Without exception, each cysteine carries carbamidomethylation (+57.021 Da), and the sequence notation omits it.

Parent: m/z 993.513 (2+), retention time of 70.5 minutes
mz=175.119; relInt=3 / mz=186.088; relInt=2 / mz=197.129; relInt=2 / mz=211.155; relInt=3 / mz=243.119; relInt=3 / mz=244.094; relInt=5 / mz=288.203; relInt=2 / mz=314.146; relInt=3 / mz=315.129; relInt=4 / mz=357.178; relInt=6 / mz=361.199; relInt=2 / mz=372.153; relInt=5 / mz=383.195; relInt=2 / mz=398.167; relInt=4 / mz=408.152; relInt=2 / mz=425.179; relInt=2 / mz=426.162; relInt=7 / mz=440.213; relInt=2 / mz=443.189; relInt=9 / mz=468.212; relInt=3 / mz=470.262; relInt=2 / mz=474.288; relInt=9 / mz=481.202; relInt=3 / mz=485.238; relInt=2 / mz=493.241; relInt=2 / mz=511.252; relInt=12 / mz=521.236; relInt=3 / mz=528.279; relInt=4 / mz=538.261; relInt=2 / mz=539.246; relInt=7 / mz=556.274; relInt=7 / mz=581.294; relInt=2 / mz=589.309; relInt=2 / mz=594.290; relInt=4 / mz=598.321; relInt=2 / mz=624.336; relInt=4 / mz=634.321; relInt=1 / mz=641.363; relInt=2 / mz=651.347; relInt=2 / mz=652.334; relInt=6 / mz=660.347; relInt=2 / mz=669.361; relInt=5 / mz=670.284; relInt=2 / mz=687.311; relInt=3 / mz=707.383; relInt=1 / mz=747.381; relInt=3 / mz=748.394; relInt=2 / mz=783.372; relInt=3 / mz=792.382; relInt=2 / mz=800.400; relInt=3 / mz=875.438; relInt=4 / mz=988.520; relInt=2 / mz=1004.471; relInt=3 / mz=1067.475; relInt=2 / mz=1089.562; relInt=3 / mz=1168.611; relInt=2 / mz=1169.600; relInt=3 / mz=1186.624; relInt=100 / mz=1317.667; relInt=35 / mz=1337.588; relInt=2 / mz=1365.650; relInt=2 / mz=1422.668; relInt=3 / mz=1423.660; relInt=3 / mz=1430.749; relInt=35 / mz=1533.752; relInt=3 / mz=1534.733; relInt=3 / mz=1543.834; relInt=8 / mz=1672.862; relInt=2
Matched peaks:
175.119 y1+ +R
361.199 y2+ +W
474.288 y3+ +L
589.309 y4+ +D
660.347 y5+ +A
747.381 y6+ +S
875.438 y7+ +Q
988.520 y8+ +I
1089.562 y9+ +T
1186.624 y10+ +P
1317.667 y11+ +M
1430.749 y12+ +L
1543.834 y13+ +I
1672.862 y14+ +E
314.146 b4+
443.189 b5+ +E
556.274 b6+ +I
669.361 b7+ +L
800.400 b8+ +M
1168.611 y10-H2O+
1169.600 y10-NH3+
425.179 b5-H2O+
426.162 b5-NH3+
538.261 b6-H2O+
539.246 b6-NH3+
651.347 b7-H2O+
652.334 b7-NH3+
783.372 b8-NH3+
528.279 a6+
641.363 a7+
186.088 int. AN
244.094 int. NE
315.129 int. ANE
357.178 int. NEI
372.153 int. GANE
470.262 int. NEIL
598.321 int. PTIQSA
Shortlist:
- AGANEILMPTIQSADLWR (confidence 0.99)
Mods: none
Calculated mass: 1985.0040 Da
Bonds covered: 14 of 17
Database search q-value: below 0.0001
Order not fixed by the main ion series: A1-N4

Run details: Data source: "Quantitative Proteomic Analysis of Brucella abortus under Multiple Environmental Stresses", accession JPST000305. Sample from Brucella abortus. Enzyme: trypsin. Spectrometer: Q Exactive.